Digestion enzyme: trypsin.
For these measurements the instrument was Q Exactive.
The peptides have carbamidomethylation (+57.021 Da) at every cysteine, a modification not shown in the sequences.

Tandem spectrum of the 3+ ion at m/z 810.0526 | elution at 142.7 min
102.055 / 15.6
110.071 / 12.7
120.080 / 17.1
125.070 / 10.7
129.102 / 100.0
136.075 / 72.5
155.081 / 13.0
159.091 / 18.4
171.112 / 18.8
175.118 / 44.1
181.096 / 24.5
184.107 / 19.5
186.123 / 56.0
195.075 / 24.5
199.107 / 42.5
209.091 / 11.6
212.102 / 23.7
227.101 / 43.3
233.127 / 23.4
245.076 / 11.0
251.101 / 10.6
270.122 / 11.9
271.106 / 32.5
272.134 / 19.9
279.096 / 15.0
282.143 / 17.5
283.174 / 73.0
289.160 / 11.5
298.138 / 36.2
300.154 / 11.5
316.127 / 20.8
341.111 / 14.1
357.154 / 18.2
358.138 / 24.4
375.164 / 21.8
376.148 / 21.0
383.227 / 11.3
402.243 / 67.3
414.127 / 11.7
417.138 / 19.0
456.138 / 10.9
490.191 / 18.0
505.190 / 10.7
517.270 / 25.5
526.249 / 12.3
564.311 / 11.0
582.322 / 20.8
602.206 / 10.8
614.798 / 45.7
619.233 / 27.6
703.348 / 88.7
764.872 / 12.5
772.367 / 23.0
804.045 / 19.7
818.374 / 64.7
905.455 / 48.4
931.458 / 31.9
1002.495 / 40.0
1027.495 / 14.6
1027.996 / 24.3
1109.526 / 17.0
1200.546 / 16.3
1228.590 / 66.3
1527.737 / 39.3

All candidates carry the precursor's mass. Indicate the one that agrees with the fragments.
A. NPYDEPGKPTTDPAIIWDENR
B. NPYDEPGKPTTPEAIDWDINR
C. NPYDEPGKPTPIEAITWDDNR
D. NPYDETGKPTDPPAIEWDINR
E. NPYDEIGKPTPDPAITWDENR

B, which is NPYDEPGKPTTPEAIDWDINR.

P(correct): 99%
Identified fragments: {"y1+": 175.118, "y2+": 289.160, "y3+": 402.243, "y4+": 517.270, "y5+": 703.348, "y6+": 818.374, "y7+": 931.458, "y8+": 1002.495, "y10+": 1228.590, "y10++": 614.798, "y13+": 1527.737, "y16++": 905.455, "y18++": 1027.495, "b2+": 212.102, "b3+": 375.164, "b4+": 490.191, "b5+": 619.233, "b11+": 1200.546, "y2-NH3+": 272.134, "b2-NH3+": 195.075, "b3-H2O+": 357.154, "b3-NH3+": 358.138, "b5-NH3+": 602.206, "a2+": 184.107, "p-H2O+++": 804.045, "internal-PG": 155.081, "internal-PT-CO": 171.112, "internal-PT-H2O": 181.096, "internal-GK": 186.123, "internal-PT": 199.107, "internal-EP-H2O": 209.091, "internal-EP": 227.101, "internal-DE": 245.076, "internal-YD-CO": 251.101, "internal-YD": 279.096, "internal-PTT-H2O": 282.143, "internal-PGK": 283.174, "internal-PEA": 298.138, "internal-PTT": 300.154, "internal-PYD": 376.148, "internal-DWD": 417.138, "internal-PYDE": 505.190, "internal-PTTPE": 526.249, "internal-PGKPTT": 582.322, "immonium E": 102.055, "immonium Y": 136.075, "immonium W": 159.091, "y18++ M+1": 1027.996}